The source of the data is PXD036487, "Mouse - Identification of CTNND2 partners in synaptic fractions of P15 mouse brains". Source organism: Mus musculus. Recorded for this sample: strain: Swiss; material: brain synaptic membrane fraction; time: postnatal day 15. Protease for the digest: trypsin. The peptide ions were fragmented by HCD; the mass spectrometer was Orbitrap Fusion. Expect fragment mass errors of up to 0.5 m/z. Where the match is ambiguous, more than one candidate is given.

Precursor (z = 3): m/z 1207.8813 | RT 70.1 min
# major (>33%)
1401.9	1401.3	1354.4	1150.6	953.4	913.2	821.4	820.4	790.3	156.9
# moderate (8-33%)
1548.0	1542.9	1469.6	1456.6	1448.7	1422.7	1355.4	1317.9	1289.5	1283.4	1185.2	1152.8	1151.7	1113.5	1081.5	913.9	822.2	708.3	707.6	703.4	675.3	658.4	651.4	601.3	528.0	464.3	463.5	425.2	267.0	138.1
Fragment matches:
mz,ion
267.0,b2
425.2,y3
651.4,b12++
703.4,y5
790.3,y6
821.4,b7
953.4,y7
1081.5,y8
1354.4,y11
1355.4,y11 13C
1401.3,y26++
1448.7,b13
Candidate: HQ[Deamidated]VVQDLPPANTFVGTGDTTSTGSEQYSDYSYR
Estimated confidence: low
Lower-ranked matches: HQVVQ[Deamidated]DLPPANTFVGTGDTTSTGSEQYSDYSYR - very low; HQVVQDLPPAN[Deamidated]TFVGTGDTTSTGSEQYSDYSYR - very low
Organism: Mus musculus; Neutral mass: 3620.622 Da